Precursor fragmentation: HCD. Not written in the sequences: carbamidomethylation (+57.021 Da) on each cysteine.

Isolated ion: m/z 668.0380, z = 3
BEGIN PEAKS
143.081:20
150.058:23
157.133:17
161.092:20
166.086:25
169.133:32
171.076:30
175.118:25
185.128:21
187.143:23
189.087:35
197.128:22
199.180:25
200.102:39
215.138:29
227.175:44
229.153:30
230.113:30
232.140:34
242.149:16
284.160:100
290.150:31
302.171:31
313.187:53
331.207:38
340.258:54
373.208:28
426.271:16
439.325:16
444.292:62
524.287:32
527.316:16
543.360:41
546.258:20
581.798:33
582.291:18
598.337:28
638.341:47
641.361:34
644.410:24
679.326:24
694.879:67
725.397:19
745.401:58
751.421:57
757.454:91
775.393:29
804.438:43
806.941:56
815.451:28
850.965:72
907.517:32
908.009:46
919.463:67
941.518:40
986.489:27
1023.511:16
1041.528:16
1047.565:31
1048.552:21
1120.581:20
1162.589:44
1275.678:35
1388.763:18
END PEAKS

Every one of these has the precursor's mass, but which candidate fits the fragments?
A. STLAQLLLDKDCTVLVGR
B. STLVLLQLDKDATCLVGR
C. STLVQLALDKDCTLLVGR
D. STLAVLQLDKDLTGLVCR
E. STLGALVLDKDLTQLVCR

Option A. Matched b and y ions per candidate: 23 for A, 8 for B, 9 for C, 8 for D and 5 for E.

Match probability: 99%
Fragment annotation: {"157.133": "internal LA-CO", "161.092": "a2", "171.076": "b2-H2O", "175.118": "y1", "185.128": "internal LA", "187.143": "internal TL-CO", "189.087": "b2", "197.128": "internal TL-H2O", "199.180": "internal LL-CO", "200.102": "internal AQ", "215.138": "internal TL", "227.175": "internal LL", "232.140": "y2", "242.149": "internal QL", "284.160": "b3-H2O", "302.171": "b3", "313.187": "internal LAQ", "331.207": "y3", "340.258": "internal LLL", "373.208": "b4", "426.271": "internal LAQL", "444.292": "y4", "524.287": "y9(2+)", "543.360": "y5", "581.798": "y10(2+)", "638.341": "y11(2+)", "644.410": "y6", "694.879": "y12(2+)", "751.421": "y13(2+)", "804.438": "y7", "806.941": "y14-NH3(2+)", "815.451": "y14(2+)", "850.965": "y15(2+)", "907.517": "y16(2+)", "919.463": "y8", "1047.565": "y9", "1162.589": "y10", "1275.678": "y11", "1388.763": "y12"}